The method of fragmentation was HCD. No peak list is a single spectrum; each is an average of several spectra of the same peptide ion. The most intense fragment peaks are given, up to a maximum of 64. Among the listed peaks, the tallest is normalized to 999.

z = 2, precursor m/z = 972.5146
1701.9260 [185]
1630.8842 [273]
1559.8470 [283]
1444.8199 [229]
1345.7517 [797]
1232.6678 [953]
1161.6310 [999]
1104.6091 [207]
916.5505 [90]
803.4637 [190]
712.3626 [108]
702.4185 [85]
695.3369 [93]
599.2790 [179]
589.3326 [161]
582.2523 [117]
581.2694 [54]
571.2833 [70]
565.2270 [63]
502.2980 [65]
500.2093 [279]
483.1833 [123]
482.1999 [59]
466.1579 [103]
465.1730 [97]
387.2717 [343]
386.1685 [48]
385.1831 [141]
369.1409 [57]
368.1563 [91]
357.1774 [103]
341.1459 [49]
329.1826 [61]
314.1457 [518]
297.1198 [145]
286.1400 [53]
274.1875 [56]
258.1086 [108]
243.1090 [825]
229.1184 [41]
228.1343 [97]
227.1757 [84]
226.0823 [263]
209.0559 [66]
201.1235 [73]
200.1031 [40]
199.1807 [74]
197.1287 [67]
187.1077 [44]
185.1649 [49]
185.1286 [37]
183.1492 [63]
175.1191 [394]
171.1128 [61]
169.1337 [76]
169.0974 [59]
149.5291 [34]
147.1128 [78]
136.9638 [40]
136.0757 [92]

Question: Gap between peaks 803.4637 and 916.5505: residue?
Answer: Delta = 113.0868; match: leucine or isoleucine (L/I) (residue mass 113.0841).

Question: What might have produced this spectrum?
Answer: NQAADVLAGMGLTISDLVR
Reliability: secure

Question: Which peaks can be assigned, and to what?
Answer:
* 171.1128 = int. GL
* 175.1191 = y1
* 185.1286 = int. LA
* 200.1031 = int. QA
* 201.1235 = int. IS
* 226.0823 = b2-17
* 229.1184 = int. DL
* 243.1090 = b2
* 258.1086 = int. AAD
* 274.1875 = y2
* 286.1400 = int. ADV
* 297.1198 = b3-17
* 314.1457 = b3
* 357.1774 = int. AADV
* 368.1563 = b4-17
* 385.1831 = b4
* 386.1685 = int. QAAD
* 387.2717 = y3
* 482.1999 = b5-18
* 483.1833 = b5-17
* 500.2093 = b5
* 502.2980 = y4
* 571.2833 = a6
* 581.2694 = b6-18
* 582.2523 = b6-17
* 589.3326 = y5
* 599.2790 = b6
* 695.3369 = b7-17
* 702.4185 = y6
* 712.3626 = b7
* 803.4637 = y7
* 916.5505 = y8
* 1104.6091 = y10
* 1161.6310 = y11
* 1232.6678 = y12
* 1345.7517 = y13
* 1444.8199 = y14
* 1559.8470 = y15
* 1630.8842 = y16
* 1701.9260 = y17